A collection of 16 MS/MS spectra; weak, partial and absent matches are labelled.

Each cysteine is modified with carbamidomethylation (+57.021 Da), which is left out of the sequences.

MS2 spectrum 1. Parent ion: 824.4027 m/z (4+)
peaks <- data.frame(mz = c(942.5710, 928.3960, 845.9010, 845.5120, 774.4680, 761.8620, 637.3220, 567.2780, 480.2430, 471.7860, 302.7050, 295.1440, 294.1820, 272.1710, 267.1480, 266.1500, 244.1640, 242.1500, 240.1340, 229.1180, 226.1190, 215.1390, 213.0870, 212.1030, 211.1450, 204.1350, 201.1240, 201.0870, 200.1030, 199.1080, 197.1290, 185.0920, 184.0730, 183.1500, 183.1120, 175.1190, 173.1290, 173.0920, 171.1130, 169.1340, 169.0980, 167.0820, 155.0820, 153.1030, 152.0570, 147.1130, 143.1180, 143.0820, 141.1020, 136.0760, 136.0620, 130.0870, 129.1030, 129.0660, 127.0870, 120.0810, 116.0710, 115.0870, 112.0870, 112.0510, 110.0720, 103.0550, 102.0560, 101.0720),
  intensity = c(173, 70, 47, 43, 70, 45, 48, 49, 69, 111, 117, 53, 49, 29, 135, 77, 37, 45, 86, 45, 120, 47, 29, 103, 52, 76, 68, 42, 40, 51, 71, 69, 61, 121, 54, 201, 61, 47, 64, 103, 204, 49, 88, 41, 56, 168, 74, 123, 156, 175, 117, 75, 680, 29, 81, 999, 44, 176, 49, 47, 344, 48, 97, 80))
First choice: AMSMHS[+79.9663]PGFPGPLDSPVSSFAGLPAGLSSLLGK selected as M+2 (prob. 40%); AMSMHSPGFPGPLDS[+79.9663]PVSSFAGLPAGLSSLLGK selected as M+2 (prob. 10%); AMS[+79.9663]MHSPGFPGPLDSPVSSFAGLPAGLSSLLGK selected as M+2 (prob. 5%)
Too few site-determining ions to place the modification firmly.
What each peak is, assuming the first: 147.1130 is y1; 204.1350 is y2; 774.4680 is y8; 845.5120 is y9; 942.5710 is y10; 471.7860 is y10(2+); 129.1030 is y1-H2O; 130.0870 is y1-NH3; 226.1190 is int PAG; 242.1500 is int AGL; 480.2430 is int PGPLD; 567.2780 is int PGPLDS; 110.0720 is imm H; 120.0810 is imm F

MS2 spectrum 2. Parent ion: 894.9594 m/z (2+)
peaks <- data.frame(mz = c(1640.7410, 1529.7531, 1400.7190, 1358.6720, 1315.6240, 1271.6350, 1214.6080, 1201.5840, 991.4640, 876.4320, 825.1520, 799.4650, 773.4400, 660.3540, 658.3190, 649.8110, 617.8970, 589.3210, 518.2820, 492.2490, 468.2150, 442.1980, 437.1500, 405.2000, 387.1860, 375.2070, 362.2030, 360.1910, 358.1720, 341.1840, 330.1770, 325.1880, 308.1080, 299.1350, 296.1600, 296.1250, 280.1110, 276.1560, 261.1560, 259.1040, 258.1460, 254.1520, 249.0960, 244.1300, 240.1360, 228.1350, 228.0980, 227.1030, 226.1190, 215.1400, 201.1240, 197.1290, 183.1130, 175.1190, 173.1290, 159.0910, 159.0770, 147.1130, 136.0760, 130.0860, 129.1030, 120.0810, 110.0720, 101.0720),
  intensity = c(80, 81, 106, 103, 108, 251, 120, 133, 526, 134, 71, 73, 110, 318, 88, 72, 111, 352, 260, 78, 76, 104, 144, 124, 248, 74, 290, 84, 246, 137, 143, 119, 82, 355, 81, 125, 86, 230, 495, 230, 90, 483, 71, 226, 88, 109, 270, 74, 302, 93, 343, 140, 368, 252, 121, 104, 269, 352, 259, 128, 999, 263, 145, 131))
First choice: LSASASGPSEQIAALEEK selected as M+1 (prob. 99%)
What each peak is: 147.1130 is y1; 276.1560 is y2; 405.2000 is y3; 518.2820 is y4; 589.3210 is y5; 660.3540 is y6; 773.4400 is y7; 1214.6080 is y11; 1271.6350 is y12; 1358.6720 is y13; 201.1240 is b2; 129.1030 is y1-H2O; 130.0860 is y1-NH3; 258.1460 is y2-H2O; 387.1860 is y3-H2O; 183.1130 is b2-H2O; 254.1520 is b3-H2O; 341.1840 is b4-H2O; 173.1290 is a2; 101.0720 is imm Q

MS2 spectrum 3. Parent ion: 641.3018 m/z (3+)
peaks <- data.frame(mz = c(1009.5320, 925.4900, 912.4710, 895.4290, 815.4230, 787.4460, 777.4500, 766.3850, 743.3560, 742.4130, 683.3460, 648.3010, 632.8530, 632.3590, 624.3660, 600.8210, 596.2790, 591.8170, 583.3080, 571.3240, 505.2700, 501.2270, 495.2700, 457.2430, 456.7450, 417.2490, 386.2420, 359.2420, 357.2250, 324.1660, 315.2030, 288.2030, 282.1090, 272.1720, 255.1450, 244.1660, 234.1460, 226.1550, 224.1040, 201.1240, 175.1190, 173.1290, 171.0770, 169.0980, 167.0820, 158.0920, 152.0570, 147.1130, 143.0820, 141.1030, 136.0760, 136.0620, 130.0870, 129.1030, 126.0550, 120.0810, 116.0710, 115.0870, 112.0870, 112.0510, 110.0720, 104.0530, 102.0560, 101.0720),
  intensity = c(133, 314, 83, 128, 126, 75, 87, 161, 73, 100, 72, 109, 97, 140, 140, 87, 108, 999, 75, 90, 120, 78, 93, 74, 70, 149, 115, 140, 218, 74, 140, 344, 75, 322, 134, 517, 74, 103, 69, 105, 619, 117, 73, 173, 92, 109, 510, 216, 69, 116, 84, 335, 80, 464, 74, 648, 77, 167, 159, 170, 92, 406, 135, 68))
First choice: MPPVGNFAPPPSAS[+79.9663]KESK selected as M+1 (prob. 70%); MPPVGNFAPPPS[+79.9663]ASKESK selected as M+1 (prob. 15%)
Too few site-determining ions to place the modification firmly.
What each peak is, assuming the first: 147.1130 is y1; 234.1460 is y2; 895.4290 is y17(2+); 596.2790 is b6; 743.3560 is b7; 129.1030 is y1-H2O; 130.0870 is y1-NH3; 815.4230 is y8-H3PO4; 912.4710 is y9-H3PO4; 456.7450 is y9-H3PO4(2+); 1009.5320 is y10-H3PO4; 505.2700 is y10-H3PO4(2+); 102.0560 is imm E; 104.0530 is imm M; 120.0810 is imm F; 457.2430 is y9-H3PO4(2+)+i

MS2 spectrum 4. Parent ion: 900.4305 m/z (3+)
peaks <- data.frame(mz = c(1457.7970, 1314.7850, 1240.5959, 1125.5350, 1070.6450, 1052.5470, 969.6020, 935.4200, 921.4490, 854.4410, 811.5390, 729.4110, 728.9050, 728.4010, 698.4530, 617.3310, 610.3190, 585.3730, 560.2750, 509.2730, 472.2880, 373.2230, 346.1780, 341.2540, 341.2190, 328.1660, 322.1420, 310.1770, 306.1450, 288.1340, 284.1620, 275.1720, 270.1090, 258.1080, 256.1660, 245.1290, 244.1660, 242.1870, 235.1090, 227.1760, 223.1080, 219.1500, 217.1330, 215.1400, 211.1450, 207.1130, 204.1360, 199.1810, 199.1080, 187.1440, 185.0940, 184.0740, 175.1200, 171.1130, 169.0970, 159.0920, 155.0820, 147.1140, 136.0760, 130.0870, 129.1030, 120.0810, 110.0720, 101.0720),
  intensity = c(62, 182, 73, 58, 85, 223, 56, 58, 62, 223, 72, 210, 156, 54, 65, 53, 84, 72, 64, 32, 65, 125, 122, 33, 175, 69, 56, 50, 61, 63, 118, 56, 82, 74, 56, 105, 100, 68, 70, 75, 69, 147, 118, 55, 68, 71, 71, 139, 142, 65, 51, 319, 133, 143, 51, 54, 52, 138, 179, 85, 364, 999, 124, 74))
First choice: VFGGGAASSSGGFASFASTPTPFTSFAGK selected as M+1 (prob. 90%)
What each peak is: 147.1140 is y1; 204.1360 is y2; 275.1720 is y3; 509.2730 is y5; 610.3190 is y6; 854.4410 is y8; 1052.5470 is y10; 560.2750 is b7; 935.4200 is b12; 129.1030 is y1-H2O; 130.0870 is y1-NH3; 219.1500 is a2; 288.1340 is int FAS-H2O; 306.1450 is int FAS; 328.1660 is int TPF-H2O; 346.1780 is int TPF; 120.0810 is imm F

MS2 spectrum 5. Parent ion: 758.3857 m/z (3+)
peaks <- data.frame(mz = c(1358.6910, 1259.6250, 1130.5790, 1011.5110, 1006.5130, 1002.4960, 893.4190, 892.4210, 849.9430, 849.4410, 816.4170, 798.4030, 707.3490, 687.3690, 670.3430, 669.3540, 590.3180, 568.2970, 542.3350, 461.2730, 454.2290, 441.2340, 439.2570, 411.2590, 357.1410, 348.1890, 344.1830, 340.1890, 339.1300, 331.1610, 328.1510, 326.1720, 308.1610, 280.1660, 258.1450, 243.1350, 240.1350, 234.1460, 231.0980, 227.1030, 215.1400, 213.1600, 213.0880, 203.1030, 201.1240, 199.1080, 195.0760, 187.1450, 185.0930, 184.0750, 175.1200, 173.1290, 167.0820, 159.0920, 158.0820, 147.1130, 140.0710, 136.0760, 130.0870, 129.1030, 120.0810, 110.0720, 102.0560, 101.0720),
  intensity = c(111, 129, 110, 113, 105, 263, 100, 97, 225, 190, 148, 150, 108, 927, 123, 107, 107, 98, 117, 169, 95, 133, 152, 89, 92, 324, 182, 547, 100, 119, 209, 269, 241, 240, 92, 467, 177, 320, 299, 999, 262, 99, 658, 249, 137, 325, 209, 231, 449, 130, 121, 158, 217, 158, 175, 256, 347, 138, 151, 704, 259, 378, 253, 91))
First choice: ETLETPEIVEKWEPEINSK selected as M+2 (prob. 99%)
What each peak is: 147.1130 is y1; 234.1460 is y2; 348.1890 is y3; 461.2730 is y4; 590.3180 is y5; 687.3690 is y6; 816.4170 is y7; 1002.4960 is y8; 1130.5790 is y9; 1259.6250 is y10; 1358.6910 is y11; 849.4410 is y14(2+); 231.0980 is b2; 344.1830 is b3; 129.1030 is y1-H2O; 130.0870 is y1-NH3; 331.1610 is y3-NH3; 669.3540 is y6-H2O; 670.3430 is y6-NH3; 798.4030 is y7-H2O; 213.0880 is b2-H2O; 326.1720 is b3-H2O; 102.0560 is a1; 203.1030 is a2; 328.1510 is int ETP; 340.1890 is int PEI; 439.2570 is int PEIV; 441.2340 is int LETP; 454.2290 is int PEIN; 568.2970 is int PEIVE; 159.0920 is imm W; 849.9430 is y14(2+)+i

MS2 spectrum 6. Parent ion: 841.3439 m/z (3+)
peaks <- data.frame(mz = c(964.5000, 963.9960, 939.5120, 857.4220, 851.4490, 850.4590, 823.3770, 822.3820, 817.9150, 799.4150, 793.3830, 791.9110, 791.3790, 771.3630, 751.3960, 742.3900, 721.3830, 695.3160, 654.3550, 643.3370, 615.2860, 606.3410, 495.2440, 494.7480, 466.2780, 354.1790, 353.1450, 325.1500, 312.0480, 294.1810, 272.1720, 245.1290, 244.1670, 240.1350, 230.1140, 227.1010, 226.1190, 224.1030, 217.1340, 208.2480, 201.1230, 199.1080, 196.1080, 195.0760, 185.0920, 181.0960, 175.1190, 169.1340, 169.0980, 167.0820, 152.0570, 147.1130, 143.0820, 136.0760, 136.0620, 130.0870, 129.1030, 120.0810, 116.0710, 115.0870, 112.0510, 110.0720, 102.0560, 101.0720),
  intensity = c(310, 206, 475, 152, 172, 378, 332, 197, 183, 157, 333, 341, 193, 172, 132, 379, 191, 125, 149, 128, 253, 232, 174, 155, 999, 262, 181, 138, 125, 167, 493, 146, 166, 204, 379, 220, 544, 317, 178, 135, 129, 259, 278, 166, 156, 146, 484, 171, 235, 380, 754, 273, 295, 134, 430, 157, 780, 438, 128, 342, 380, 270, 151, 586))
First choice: AAQPTYHDNDDNDDPFAS[+79.9663]PPPR selected as M+2 (prob. 85%)
What each peak is: 175.1190 is y1; 272.1720 is y2; 466.2780 is y4; 143.0820 is b2; 606.3410 is y6-H3PO4; 850.4590 is y8-H3PO4; 615.2860 is b6-NH3; 115.0870 is a2; 101.0720 is imm Q; 110.0720 is imm H; 120.0810 is imm F; 136.0760 is imm Y

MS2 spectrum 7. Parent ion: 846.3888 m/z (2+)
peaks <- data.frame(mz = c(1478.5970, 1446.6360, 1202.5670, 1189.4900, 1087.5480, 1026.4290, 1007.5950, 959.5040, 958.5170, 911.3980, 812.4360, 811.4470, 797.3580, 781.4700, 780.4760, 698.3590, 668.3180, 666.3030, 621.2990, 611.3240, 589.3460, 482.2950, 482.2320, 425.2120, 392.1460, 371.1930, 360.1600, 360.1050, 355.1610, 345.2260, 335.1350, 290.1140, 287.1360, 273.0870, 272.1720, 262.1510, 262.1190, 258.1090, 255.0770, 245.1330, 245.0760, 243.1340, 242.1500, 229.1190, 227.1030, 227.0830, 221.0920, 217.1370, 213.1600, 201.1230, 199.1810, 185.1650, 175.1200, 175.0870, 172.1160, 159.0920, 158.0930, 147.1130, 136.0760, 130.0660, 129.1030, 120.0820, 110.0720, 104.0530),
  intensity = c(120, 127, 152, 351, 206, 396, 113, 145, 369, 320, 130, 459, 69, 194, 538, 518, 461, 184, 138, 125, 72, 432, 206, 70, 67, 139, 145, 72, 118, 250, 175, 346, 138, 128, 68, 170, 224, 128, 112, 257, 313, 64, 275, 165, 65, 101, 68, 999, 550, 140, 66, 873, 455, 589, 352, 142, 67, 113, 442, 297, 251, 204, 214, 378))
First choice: MLDEDEFLSEHGIR selected as M+1 (prob. 99%)
What each peak is: 175.1200 is y1; 345.2260 is y3; 611.3240 is y5; 698.3590 is y6; 811.4470 is y7; 958.5170 is y8; 1087.5480 is y9; 1202.5670 is y10; 666.3030 is y11(2+); 1446.6360 is y12; 245.1330 is b2; 360.1600 is b3; 158.0930 is y1-NH3; 217.1370 is a2; 360.1050 is int DED; 392.1460 is int DEF; 104.0530 is imm M; 110.0720 is imm H; 120.0820 is imm F

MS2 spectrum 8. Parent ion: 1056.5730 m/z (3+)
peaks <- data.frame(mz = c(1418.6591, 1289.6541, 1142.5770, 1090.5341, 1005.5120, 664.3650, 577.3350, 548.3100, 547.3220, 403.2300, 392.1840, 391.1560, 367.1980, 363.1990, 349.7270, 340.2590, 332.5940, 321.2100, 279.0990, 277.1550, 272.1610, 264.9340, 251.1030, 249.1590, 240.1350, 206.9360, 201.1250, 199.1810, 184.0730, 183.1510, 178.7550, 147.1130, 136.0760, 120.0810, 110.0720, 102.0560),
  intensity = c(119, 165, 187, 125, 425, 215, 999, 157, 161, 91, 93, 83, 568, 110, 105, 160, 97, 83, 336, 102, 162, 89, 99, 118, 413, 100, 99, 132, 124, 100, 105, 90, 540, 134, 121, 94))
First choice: VTGLYLLLLLTQGQYAEFHSELEALSTR selected as M+2 (prob. 90%)
What each peak is: 363.1990 is y3; 547.3220 is y5; 1005.5120 is y9; 1142.5770 is y10; 1289.6541 is y11; 1090.5341 is y19(2+); 201.1250 is b2; 240.1350 is b3-H2O; 272.1610 is int TGL; 340.2590 is int LLL; 102.0560 is imm E; 110.0720 is imm H; 120.0810 is imm F; 136.0760 is imm Y

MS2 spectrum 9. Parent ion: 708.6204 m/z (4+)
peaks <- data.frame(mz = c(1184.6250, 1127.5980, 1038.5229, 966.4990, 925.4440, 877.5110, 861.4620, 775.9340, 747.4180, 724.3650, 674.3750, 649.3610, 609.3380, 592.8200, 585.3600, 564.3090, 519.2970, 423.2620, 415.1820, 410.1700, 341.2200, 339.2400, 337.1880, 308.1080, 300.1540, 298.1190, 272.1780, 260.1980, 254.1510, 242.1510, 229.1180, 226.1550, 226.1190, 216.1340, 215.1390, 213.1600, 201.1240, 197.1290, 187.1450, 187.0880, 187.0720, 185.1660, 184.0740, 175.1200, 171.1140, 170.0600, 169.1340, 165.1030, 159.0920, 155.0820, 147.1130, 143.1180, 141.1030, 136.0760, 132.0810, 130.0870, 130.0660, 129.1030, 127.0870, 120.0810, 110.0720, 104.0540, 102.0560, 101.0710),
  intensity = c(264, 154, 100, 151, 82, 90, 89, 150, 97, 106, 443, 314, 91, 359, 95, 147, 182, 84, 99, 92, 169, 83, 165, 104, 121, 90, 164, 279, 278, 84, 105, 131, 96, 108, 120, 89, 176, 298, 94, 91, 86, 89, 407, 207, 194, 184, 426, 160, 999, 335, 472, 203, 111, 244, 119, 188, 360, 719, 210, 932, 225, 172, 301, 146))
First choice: SKVFFDLEWEGPVLGPNNKPTSEIK (prob. 99%)
What each peak is: 147.1130 is y1; 260.1980 is y2; 674.3750 is y6; 1127.5980 is y10; 564.3090 is y10(2+); 1184.6250 is y11; 592.8200 is y11(2+); 649.3610 is y12(2+); 747.4180 is y14(2+); 775.9340 is y15(2+); 216.1340 is b2; 609.3380 is b5; 724.3650 is b6; 966.4990 is b8; 129.1030 is y1-H2O; 130.0870 is y1-NH3; 254.1510 is int GPV; 410.1700 is int FFD; 415.1820 is int PTSE; 102.0560 is imm E; 120.0810 is imm F; 159.0920 is imm W

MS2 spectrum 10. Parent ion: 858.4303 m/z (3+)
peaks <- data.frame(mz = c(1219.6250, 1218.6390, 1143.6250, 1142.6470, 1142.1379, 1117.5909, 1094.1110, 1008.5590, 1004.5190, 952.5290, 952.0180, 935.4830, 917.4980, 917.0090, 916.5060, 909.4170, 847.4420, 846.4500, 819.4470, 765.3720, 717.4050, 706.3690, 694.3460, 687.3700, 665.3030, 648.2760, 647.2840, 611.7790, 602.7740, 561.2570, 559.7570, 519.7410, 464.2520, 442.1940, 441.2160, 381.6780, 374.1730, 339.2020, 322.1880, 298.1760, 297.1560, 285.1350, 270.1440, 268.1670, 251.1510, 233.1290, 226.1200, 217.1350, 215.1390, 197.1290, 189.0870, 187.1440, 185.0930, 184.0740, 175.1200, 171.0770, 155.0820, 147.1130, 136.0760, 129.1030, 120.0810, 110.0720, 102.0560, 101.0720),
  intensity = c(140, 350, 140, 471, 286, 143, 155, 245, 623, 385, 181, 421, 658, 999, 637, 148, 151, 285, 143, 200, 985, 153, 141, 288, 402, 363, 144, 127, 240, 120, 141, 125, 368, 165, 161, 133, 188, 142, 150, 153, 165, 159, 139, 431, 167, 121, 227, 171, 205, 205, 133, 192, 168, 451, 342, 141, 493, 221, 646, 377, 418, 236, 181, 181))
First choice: QHGVENPFETTITLSAEPQAVFR selected as M+2 (prob. 99%)
What each peak is: 175.1200 is y1; 322.1880 is y2; 717.4050 is y6; 846.4500 is y7; 917.4980 is y8; 1004.5190 is y9; 1117.5909 is y10; 1218.6390 is y11; 665.3030 is b6; 381.6780 is b7(2+); 909.4170 is b8; 519.7410 is b9(2+); 647.2840 is b6-H2O; 648.2760 is b6-NH3; 561.2570 is b10-H2O(2+); 611.7790 is b11-H2O(2+); 101.0720 is a1; 297.1560 is int PQA; 374.1730 is int PFE; 102.0560 is imm E; 110.0720 is imm H; 120.0810 is imm F

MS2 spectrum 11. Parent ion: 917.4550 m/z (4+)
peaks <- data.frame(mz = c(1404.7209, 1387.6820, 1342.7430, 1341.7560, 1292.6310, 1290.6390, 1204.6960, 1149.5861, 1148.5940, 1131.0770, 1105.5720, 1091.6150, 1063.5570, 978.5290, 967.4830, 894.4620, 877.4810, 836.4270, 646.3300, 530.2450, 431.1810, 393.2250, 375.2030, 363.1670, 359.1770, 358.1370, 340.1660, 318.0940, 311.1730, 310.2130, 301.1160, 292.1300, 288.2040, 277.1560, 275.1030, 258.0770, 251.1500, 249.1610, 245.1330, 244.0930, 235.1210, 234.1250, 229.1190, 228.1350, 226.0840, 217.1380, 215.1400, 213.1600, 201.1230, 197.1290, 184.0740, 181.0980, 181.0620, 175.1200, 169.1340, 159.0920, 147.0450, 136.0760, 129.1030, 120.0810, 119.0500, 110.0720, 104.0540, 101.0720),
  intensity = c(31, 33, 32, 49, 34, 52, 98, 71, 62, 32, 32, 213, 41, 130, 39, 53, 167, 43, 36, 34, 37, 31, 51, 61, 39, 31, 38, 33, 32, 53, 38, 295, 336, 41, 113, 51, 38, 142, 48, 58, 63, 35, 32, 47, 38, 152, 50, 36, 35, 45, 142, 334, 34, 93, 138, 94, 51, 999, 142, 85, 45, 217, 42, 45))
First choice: YQATDGQQPHFLAAYDVTDMAHLLTPTYLDLR selected as M+2 (prob. 85%)
What each peak is: 175.1200 is y1; 288.2040 is y2; 877.4810 is y7; 978.5290 is y8; 1091.6150 is y9; 1204.6960 is y10; 1341.7560 is y11; 292.1300 is b2; 363.1670 is b3; 1131.0770 is y20-H2O(2+); 275.1030 is b2-NH3; 197.1290 is int LT-H2O; 201.1230 is int VT; 215.1400 is int LT; 229.1190 is int LD; 235.1210 is int PH; 249.1610 is int YL-CO; 251.1500 is int HL; 277.1560 is int YL; 301.1160 is int DGQ; 431.1810 is int DVTD; 101.0720 is imm Q; 104.0540 is imm M; 110.0720 is imm H; 120.0810 is imm F; 136.0760 is imm Y

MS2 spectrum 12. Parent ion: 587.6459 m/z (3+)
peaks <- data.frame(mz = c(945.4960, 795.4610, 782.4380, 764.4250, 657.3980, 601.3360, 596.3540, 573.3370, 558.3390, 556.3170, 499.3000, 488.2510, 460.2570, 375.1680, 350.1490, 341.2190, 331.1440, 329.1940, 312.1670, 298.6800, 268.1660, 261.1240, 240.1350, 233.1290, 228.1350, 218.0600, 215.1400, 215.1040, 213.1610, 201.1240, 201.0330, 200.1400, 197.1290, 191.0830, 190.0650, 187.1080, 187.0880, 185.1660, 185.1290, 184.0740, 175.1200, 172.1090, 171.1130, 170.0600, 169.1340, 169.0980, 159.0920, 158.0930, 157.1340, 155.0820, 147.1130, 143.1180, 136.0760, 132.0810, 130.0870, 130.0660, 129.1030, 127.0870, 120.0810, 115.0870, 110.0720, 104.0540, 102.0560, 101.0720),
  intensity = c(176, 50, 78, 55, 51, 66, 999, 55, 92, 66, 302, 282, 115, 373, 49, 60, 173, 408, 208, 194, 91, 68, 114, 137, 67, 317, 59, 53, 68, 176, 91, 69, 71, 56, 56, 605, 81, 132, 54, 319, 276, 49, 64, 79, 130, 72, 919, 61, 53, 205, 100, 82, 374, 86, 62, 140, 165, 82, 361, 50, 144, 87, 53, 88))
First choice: DVPYNLIYWPGIPGR selected as M+1 (prob. 98%)
What each peak is: 175.1200 is y1; 329.1940 is y3; 499.3000 is y5; 596.3540 is y6; 298.6800 is y6(2+); 782.4380 is y7; 945.4960 is y8; 215.1040 is b2; 158.0930 is y1-NH3; 312.1670 is y3-NH3; 187.1080 is a2; 127.0870 is int PG-CO; 143.1180 is int GI-CO; 155.0820 is int PG; 169.1340 is int VP-CO; 171.1130 is int GI; 197.1290 is int VP; 200.1400 is int NL-CO; 228.1350 is int NL; 233.1290 is int PY-CO; 261.1240 is int PY; 268.1660 is int PGI; 341.2190 is int NLI; 350.1490 is int YW; 375.1680 is int PYN; 488.2510 is int PYNL; 601.3360 is int PYNLI; 136.0760 is imm Y; 159.0920 is imm W

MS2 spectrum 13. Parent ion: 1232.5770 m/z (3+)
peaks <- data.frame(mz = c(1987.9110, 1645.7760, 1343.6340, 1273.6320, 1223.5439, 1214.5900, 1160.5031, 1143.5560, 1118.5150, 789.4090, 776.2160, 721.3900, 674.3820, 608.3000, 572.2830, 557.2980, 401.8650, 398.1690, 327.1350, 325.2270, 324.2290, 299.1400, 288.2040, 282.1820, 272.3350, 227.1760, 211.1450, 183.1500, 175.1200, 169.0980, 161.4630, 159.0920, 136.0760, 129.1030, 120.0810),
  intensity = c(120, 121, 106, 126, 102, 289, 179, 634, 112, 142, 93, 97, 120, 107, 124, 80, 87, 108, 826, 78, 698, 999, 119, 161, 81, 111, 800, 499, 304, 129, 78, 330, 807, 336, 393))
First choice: YYAPLLISDALDEVN[+0.9840]DWASSQEAPQEDEKELR (prob. 60%); YYAPLLISDALDEVNDWASSQEAPQEDEKELR selected as M+1 (prob. 30%)
The 1 Da shift has two readings: isotope or deamidation.
What each peak is, assuming the first: 175.1200 is y1; 288.2040 is y2; 674.3820 is y5; 789.4090 is y6; 1143.5560 is y9; 572.2830 is y9(2+); 1214.5900 is y10; 1343.6340 is y11; 1645.7760 is y14; 327.1350 is b2; 398.1690 is b3; 608.3000 is b5; 721.3900 is b6; 299.1400 is a2; 169.0980 is int AP; 183.1500 is int PL-CO; 211.1450 is int PL; 227.1760 is int LL; 282.1820 is int APL; 324.2290 is int PLL; 136.0760 is imm Y; 159.0920 is imm W

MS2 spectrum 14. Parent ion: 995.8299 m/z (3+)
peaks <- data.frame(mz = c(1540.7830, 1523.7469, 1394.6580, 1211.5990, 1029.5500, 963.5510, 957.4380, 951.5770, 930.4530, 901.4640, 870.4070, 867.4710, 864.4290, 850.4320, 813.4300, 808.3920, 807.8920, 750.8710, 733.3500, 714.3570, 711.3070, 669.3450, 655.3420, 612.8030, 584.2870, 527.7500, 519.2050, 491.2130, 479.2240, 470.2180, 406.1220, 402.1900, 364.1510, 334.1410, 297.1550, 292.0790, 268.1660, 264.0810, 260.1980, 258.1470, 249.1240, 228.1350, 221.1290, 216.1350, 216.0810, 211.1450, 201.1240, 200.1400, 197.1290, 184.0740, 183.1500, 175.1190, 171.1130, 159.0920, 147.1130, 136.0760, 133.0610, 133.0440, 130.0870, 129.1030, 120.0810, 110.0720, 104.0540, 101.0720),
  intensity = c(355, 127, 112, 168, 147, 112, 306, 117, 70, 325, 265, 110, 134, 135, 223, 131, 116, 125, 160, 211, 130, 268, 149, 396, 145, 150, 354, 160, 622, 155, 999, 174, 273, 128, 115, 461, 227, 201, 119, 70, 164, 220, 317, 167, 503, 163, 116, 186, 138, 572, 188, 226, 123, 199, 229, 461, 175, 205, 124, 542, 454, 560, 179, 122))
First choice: TFDAWYTALCQLETAAIKPGDDSAIVK selected as M+1 (prob. 60%)
What each peak is: 147.1130 is y1; 901.4640 is y9; 1029.5500 is y10; 249.1240 is b2; 364.1510 is b3; 129.1030 is y1-H2O; 130.0870 is y1-NH3; 221.1290 is a2; 101.0720 is imm Q; 120.0810 is imm F; 133.0440 is imm C(cam); 136.0760 is imm Y; 159.0920 is imm W

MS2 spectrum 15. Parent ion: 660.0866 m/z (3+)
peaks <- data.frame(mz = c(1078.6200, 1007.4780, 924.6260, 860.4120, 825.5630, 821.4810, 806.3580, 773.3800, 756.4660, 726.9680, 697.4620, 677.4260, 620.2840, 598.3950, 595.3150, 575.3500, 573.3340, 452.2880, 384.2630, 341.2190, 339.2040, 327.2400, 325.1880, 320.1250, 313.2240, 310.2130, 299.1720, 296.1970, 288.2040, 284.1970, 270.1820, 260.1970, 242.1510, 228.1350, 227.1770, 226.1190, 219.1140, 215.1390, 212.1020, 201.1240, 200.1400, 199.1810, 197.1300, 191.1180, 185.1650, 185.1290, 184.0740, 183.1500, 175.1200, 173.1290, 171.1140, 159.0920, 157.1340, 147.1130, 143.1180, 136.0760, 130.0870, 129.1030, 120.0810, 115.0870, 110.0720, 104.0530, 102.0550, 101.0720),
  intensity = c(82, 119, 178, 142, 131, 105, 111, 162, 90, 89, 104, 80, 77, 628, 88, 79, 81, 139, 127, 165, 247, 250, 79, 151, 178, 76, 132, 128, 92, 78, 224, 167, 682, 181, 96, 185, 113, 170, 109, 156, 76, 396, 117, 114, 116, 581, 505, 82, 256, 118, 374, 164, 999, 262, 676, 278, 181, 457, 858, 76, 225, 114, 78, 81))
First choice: ALGIGIVAASSIVKVPQILK selected as M+1 (prob. 99%)
What each peak is: 147.1130 is y1; 260.1970 is y2; 598.3950 is y5; 697.4620 is y6; 825.5630 is y7; 924.6260 is y8; 677.4260 is y13(2+); 726.9680 is y14(2+); 185.1290 is b2; 242.1510 is b3; 129.1030 is y1-H2O; 130.0870 is y1-NH3; 157.1340 is a2; 228.1350 is int GIG; 270.1820 is int GIV; 284.1970 is int LGI; 325.1880 is int VPQ; 327.2400 is int VKV; 339.2040 is int PQI; 341.2190 is int LGIG; 452.2880 is int PQIL; 101.0720 is imm Q

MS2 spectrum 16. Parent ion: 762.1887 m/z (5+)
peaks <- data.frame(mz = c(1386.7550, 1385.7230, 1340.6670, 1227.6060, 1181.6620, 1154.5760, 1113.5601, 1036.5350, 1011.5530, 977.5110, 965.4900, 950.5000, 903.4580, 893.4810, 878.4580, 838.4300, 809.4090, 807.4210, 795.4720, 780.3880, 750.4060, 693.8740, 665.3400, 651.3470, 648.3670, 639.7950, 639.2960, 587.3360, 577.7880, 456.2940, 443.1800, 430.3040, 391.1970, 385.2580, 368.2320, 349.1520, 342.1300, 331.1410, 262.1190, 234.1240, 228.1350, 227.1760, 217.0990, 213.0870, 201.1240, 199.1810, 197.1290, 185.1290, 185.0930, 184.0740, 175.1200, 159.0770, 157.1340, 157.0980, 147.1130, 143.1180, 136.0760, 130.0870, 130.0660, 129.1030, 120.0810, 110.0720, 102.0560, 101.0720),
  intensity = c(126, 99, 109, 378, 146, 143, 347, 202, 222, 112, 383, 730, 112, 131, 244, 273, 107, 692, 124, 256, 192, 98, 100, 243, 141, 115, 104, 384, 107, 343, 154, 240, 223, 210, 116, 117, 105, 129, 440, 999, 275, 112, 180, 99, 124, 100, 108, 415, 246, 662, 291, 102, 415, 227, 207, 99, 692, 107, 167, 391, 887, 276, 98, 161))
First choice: SPEEVANADKLILPGVGHFGHCLSQLASAGYMAPIR selected as M+1 (prob. 85%)
What each peak is: 175.1200 is y1; 385.2580 is y3; 456.2940 is y4; 587.3360 is y5; 750.4060 is y6; 807.4210 is y7; 878.4580 is y8; 965.4900 is y9; 1036.5350 is y10; 809.4090 is y23(3+); 185.0930 is b2; 443.1800 is b4; 1154.5760 is b11; 577.7880 is b11(2+); 1385.7230 is b26(2+); 368.2320 is y3-NH3; 157.0980 is a2; 101.0720 is imm Q; 102.0560 is imm E; 110.0720 is imm H; 120.0810 is imm F; 136.0760 is imm Y

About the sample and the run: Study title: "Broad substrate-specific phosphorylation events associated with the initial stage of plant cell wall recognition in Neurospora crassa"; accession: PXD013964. Derived from Neurospora crassa. The digestion used trypsin. Tandem mass spectra were obtained on Q Exactive.